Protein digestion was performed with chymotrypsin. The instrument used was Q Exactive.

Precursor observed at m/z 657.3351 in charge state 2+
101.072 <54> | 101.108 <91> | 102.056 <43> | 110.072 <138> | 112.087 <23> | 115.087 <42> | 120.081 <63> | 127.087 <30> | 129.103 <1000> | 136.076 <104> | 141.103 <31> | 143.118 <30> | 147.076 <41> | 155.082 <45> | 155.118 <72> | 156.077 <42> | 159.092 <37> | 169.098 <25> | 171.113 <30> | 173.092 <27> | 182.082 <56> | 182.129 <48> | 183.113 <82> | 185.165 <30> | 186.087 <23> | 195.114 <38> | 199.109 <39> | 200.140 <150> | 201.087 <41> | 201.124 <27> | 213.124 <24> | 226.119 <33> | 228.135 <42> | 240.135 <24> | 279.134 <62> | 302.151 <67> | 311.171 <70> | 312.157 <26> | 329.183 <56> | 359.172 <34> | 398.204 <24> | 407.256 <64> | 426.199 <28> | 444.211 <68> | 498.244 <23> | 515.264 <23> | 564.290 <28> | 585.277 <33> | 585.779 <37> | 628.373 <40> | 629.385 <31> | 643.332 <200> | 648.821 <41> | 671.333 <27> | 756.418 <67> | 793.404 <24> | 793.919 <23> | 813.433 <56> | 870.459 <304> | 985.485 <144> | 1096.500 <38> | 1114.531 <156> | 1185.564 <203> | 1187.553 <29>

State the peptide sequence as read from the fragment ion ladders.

Precursor record: m/z 657.3351 | charge 2+ | neutral mass 1312.656 Da.

y series from the C-terminal end, starting value H2O + H+ (19.018):
y2 302.151: +283.133 = possibly P + W (order not shown)
y3 359.172: +57.021 = G
y(n) 643.332: +284.160 = possibly Q + R (order not shown)
y(n) 756.418: +113.086 = L/I
y(n) 813.433: +57.015 = G
y(n) 870.459: +57.026 = G
y(n) 985.485: +115.026 = D
y(n) 1114.531: +129.046 = E
y(n) 1185.564: +71.033 = A
From the end of the y ladder to the whole peptide (MH+): 128.10 = K

Reading the b ions from the N-terminus, with a proton (1.007) as the start:
b2 200.140: +199.133 = possibly A + K (order not shown)
b3 329.183: +129.043 = E
b4 444.211: +115.028 = D
b(n) 671.333: +227.122 = possibly A + R, or L/I + N, or Q + V (order not shown)

These singly charged ions give only part of the sequence: KAEDGGL[gap 284.160]G[gap 283.133]. L is written for L/I.

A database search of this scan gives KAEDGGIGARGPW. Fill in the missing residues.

284.160: GAR, 284.160 by calculation
283.133: PW, 283.132 by calculation
The peptide's calculated mass is 1312.652 Da.

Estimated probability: 99%
Ion assignments: 101.108 a1 | 102.056 immonium E | 112.087 immonium R-NH3 | 127.087 int(GP-CO) | 143.118 int(GI-CO) | 155.082 int(GP) | 159.092 immonium W | 171.113 int(GI) | 173.092 int(AE-CO) | 182.129 b2-H2O | 183.113 b2-NH3 | 200.140 b2 | 201.087 int(AE) | 228.135 int(GGI) | 302.151 y2 | 311.171 b3-H2O | 312.157 b3-NH3 | 329.183 b3 | 359.172 y3 | 426.199 b4-H2O | 444.211 b4 | 498.244 y4-NH3 | 643.332 y6 | 648.821 p-NH3 2+ | 671.333 b7 | 756.418 y7 | 813.433 y8 | 870.459 y9 | 985.485 y10 | 1114.531 y11 | 1185.564 y12